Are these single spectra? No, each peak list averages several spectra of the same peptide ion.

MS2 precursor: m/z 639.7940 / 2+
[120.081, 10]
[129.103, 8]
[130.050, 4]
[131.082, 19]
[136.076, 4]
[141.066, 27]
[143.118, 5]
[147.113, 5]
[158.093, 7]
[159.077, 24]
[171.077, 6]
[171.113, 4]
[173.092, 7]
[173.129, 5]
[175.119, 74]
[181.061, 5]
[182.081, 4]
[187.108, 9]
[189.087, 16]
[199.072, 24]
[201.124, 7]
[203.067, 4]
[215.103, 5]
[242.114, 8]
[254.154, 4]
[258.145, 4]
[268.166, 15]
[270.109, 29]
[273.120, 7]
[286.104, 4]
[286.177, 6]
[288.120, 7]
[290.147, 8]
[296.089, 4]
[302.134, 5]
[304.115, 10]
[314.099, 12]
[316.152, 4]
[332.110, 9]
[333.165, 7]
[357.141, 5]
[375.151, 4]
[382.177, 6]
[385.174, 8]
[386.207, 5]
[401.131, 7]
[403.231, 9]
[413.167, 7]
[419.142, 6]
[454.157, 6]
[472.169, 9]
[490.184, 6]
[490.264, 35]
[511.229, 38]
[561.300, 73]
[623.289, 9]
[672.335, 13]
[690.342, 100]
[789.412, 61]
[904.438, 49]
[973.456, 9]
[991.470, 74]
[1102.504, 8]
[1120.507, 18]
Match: ASESDVEASLDR
Reliability: almost certain
Not ruled out: none found
Mods: none | Theoretical neutral mass: 1277.5735 Da | Backbone bonds with an ion: 10 of 11 | From protein: Succinate dehydrogenase flavoprotein subunit (sdhA, P0AC41) | Order taken from the database: A1-S2
Marked peaks: {"690.34": "y(6)", "991.47": "y(9)", "175.12": "y(1)", "561.30": "y(5)", "789.41": "y(7)", "904.44": "y(8)", "490.26": "y(4)", "270.11": "b(3)-18", "141.07": "b(2)-18", "159.08": "b(2)", "131.08": "a(2)", "1120.51": "y(10)", "672.34": "y(6)-18", "314.10": "internal ESD-18", "304.12": "internal SES", "332.11": "internal ESD", "187.11": "internal DV-28", "403.23": "y(3)", "973.46": "y(9)-18", "472.17": "b(5)-18", "290.15": "y(2)", "1102.50": "y(10)-18", "201.12": "internal SL", "288.12": "b(3)", "158.09": "y(1)-17", "273.12": "y(2)-17", "490.18": "b(5)", "419.14": "internal SESD", "173.13": "internal SL-28", "386.21": "y(3)-17", "215.10": "internal DV", "302.13": "internal SDV", "357.14": "b(4)-18", "286.10": "internal SES-18", "316.15": "internal SLD", "375.15": "b(4)", "203.07": "internal SD"}

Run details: Sample origin: Escherichia coli. MS2 fragmentation method: HCD.